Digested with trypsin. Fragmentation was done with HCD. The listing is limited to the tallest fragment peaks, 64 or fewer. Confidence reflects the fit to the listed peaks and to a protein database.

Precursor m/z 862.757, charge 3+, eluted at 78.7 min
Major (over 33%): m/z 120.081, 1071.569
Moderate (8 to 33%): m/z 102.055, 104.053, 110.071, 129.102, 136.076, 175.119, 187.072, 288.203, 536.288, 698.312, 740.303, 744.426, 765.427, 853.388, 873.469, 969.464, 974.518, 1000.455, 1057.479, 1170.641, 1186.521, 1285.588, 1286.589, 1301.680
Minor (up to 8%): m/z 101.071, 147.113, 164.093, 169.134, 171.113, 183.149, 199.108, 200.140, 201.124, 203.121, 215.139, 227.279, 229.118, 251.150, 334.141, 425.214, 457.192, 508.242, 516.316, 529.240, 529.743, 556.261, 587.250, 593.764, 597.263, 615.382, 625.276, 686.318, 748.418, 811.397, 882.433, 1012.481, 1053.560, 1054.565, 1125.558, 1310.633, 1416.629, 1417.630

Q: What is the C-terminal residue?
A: R, arginine.

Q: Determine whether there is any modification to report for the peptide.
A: None.

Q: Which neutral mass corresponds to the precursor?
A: Computed: 2585.249 Da. Method: (m/z − 1.00728) × 3.

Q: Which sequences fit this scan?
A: LHNMEDLFGEVMVPTEEVVEIR
Confidence in the match: 99%

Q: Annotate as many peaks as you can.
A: y1 175.12, y2 288.20, y4 516.32, y5 615.38, y6 744.43, y7 873.47, y8 974.52, y9 1071.57, y9++ 536.29, y10 1170.64, y11 1301.68, b2 251.15, b5 625.28, b6 740.30, b7 853.39, b8 1000.46, b9 1057.48, b9++ 529.24, b10 1186.52, b10++ 593.76, b11 1285.59, b12 1416.63, y9-H2O 1053.56, internal-PT-CO 171.11, internal-GE 187.07, internal-PT 199.11, internal-DL-CO 201.12, internal-DL 229.12, internal-FGE 334.14, internal-PTEE 457.19, internal-PTEEV 556.26, imm E 102.06, imm M 104.05, imm H 110.07, imm F 120.08, b9++ isotope 529.74, y9-H2O isotope 1054.57, b11 isotope 1286.59, b12 isotope 1417.63

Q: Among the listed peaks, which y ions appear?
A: y1, y2, y4, y5, y6, y7, y8, y9, y10 and y11.

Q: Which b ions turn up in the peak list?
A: b2, b5, b6, b7, b8, b9, b10, b11 and b12.